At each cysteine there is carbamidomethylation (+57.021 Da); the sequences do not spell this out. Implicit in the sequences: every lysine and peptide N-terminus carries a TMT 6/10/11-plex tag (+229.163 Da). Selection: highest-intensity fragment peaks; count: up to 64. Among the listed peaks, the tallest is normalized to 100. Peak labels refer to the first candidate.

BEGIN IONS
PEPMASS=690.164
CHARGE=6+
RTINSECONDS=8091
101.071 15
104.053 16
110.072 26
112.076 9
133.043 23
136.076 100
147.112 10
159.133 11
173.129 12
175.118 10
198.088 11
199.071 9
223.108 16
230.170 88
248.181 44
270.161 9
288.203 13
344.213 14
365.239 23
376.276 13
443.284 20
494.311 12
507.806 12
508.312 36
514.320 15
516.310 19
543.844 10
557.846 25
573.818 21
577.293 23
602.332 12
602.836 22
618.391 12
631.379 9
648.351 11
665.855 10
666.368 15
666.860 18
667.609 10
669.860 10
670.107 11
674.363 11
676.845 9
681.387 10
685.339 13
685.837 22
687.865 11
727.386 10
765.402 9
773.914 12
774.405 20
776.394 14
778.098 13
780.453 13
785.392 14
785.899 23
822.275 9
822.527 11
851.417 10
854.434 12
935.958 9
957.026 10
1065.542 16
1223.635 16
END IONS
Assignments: 101.071 is imm. Q | 104.053 is imm. M | 133.043 is imm. C(cam) | 136.076 is imm. Y | 230.170 is cleaved tag | 344.213 is b1 | 376.276 is y1 | 443.284 is b2 | 514.320 is b3 | 516.310 is b5(2+) | 573.818 is b6(2+) | 577.293 is y8(2+) | 602.332 is b7(2+) | 666.368 is b8(2+) | 674.363 is b4 | 685.339 is y10(2+) | 765.402 is b10-17(2+) | 773.914 is b10(2+) | 776.394 is y12-18(2+) | 785.392 is y12(2+) | 785.899 is y12(2+) isotope | 935.958 is y15-18(2+)
Assignment: NVACKN(deam)GQTNCYQSYSTMSITDCRETGSSK, very likely, 90%
Monoisotopic mass: 4134.9324 Da
Share of listed intensity explained: 46%
Species: Bos taurus
Order not shown by the fragments: T9-N10, C11-M18, S19-I20, T21-D22, C23-S29

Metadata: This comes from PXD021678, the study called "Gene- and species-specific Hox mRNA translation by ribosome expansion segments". This sample is of Mus musculus origin. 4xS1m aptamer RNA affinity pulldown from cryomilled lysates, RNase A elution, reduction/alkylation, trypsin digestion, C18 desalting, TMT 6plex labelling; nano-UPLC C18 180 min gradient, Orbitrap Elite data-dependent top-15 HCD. Sample conditions: strain: C3H/10T1/2; material: cell lysate; extract: 4xS1m aptamer RNA pulldown, RNase A eluate. Protein digestion was performed with trypsin. Instrument: LTQ Orbitrap Elite; fragmentation: HCD.